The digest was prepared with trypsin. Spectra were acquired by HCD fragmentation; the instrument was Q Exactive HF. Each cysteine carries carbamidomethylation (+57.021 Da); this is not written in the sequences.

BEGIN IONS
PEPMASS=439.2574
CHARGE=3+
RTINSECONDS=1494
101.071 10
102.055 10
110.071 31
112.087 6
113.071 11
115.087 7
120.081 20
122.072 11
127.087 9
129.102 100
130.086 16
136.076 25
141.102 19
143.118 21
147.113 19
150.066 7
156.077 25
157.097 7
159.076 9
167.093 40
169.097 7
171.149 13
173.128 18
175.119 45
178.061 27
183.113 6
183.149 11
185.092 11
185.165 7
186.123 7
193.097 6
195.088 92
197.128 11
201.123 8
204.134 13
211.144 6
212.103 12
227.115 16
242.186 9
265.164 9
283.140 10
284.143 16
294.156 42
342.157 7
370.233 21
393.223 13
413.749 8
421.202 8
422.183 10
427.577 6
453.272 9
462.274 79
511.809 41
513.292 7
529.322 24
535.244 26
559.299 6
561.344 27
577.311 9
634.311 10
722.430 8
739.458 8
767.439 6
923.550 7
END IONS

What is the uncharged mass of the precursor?
Neutral mass: 1314.750 Da; formula: (m/z − 1.00728) × 3.

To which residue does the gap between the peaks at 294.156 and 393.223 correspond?
The spacing comes out at 99.067. That corresponds to valine (V), residue mass 99.068.

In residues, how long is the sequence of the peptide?
12 residues.

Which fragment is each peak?
175.119 -> y1, 529.322 -> y4, 265.164 -> y4(2+), 739.458 -> y6, 370.233 -> y6(2+), 413.749 -> y7(2+), 923.550 -> y8, 462.274 -> y8(2+), 511.809 -> y9(2+), 561.344 -> y10(2+), 195.088 -> b2, 294.156 -> b3, 393.223 -> b4, 577.311 -> b6, 722.430 -> y6-NH3, 453.272 -> y8-H2O(2+), 559.299 -> b6-H2O, 167.093 -> a2, 157.097 -> internal PS-CO, 183.149 -> internal PL-CO, 185.092 -> internal PS, 197.128 -> internal VP, 211.144 -> internal PL, 110.071 -> imm H, 112.087 -> imm R-NH3

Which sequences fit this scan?
  GHVVPSPLPTRR: very high

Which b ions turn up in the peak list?
b2, b3, b4 and b6.